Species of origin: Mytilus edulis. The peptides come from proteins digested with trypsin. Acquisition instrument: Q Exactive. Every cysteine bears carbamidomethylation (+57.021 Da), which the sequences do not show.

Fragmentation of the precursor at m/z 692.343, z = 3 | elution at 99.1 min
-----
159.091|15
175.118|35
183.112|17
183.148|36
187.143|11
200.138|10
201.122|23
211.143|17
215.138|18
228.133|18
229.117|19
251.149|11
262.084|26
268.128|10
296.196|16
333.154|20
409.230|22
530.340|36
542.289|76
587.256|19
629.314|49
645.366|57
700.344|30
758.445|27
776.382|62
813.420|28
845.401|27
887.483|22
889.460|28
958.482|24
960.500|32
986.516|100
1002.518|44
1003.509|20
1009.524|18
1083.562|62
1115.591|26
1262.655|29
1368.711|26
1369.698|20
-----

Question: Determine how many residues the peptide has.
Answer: It contains 18 residues.

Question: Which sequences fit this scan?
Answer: TCFQGIPSTPPLFGYPHR, probability 0.99

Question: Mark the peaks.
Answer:
986.516 y8
542.289 y9(2+)
776.382 y6
1083.562 y9
629.314 y5
183.148 internal IP-CO
175.118 y1
889.460 y7
262.084 b2
1368.711 y12
409.230 y3
333.154 internal FQG
211.143 internal IP